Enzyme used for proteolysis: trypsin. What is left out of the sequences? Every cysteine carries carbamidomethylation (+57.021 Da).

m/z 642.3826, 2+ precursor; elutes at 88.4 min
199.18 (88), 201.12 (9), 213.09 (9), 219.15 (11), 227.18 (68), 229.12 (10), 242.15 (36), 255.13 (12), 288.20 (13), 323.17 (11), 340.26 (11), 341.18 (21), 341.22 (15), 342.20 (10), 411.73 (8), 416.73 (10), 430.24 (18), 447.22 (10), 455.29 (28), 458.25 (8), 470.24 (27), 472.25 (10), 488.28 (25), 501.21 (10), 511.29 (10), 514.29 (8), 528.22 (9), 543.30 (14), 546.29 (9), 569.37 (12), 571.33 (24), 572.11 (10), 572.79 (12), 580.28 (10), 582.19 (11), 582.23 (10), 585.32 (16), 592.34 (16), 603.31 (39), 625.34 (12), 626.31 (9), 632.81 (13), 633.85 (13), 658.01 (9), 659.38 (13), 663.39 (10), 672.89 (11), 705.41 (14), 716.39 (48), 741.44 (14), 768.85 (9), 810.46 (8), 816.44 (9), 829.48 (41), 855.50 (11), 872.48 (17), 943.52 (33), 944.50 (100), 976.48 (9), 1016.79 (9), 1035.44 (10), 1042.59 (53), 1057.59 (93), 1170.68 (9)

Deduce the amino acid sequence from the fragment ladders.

Precursor: m/z 642.3826; charge: 2+; neutral mass: 1282.751 Da.

With water plus a proton (19.018) as the starting point, the y ladder from the C-terminus reads:
y2 288.20: +269.18 = a gap, perhaps L/I + R
y4 488.28: +200.08 = a gap, perhaps A + E
y5 603.31: +115.03 = D
y6 716.39: +113.08 = L/I
y7 829.48: +113.09 = L/I
y8 944.50: +115.02 = D
y9 1057.59: +113.09 = L/I
y10 1170.68: +113.09 = L/I
From the end of the y ladder to the whole peptide (MH+): 113.08 = L/I

b series | from N-terminus | start H+ (1.007):
b2 227.18: +226.17 = possibly L/I + L/I
b3 340.26: +113.08 = L/I
b4 455.29: +115.03 = D

That gives LLLDLLD[200.08 Da][269.18 Da]; these steps do not settle the rest. Leu and Ile weigh the same, so both are written L.

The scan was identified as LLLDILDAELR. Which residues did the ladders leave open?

AE accounts for the 200.08 gap (calc. 200.080).
LR accounts for the 269.18 gap (calc. 269.185).
The peptide's calculated mass is 1282.750 Da.

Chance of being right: 99%
Annotated peaks:
ion	m/z
a(2)	199.18
int. LD-CO	201.12
b(2)	227.18
int. LD	229.12
y(2)	288.20
b(3)	340.26
int. LLD	342.20
b(4)	455.29
y(4)	488.28
y(5)	603.31
y(6)	716.39
y(7)	829.48
y(8)	944.50
y(9)	1057.59
y(10)	1170.68